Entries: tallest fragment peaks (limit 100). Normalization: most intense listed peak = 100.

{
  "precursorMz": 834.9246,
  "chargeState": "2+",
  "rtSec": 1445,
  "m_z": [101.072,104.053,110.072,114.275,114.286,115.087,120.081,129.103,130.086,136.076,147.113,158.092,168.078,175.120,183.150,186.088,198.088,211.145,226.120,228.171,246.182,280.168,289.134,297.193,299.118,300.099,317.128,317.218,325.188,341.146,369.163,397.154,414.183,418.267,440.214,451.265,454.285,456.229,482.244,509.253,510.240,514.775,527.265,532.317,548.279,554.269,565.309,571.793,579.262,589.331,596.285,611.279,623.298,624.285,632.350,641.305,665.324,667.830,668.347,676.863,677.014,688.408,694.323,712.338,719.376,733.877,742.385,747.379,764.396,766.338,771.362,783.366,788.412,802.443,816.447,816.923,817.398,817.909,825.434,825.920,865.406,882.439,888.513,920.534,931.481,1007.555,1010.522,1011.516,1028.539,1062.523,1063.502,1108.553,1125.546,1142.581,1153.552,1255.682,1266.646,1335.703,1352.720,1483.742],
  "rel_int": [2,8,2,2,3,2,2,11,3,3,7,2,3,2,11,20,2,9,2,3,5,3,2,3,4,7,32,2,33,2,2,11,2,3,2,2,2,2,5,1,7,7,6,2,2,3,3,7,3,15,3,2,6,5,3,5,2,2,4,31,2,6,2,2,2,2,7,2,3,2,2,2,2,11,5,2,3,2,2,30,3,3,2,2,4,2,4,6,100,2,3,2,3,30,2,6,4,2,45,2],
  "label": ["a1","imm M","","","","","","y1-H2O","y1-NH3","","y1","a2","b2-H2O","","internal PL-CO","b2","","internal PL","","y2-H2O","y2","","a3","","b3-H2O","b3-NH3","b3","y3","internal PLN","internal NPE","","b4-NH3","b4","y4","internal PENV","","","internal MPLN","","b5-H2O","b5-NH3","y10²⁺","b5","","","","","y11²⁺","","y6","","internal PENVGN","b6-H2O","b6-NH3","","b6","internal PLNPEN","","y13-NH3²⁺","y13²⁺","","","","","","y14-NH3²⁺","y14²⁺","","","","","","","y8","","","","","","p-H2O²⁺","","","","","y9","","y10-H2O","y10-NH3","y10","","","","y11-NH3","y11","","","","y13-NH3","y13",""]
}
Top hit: QGMPLNPENVGNTAVK
Match probability: 0.99
PTMs: none; Molecular formula: C70H117N21O24S; Calculated mass: 1667.8301 Da; Precursor error: +2.7 ppm; Backbone bonds with an ion: 12 of 15; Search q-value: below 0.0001; Protein: UPF0200 protein MMP1282 (MMP1282, Q6LXR7); Residues: 42-57; Observed mass: 1667.835 Da

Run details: Species listed for the study: Nitratidesulfovibrio vulgaris str. Hildenborough and Methanococcus maripaludis S2. The sample: treatment: monoculture; material: whole cells; medium: CCMA medium, anaerobic, 37 °C; time: stationary phase. Digest: trypsin. Acquisition details: instrument Orbitrap Exploris 480, fragmentation HCD.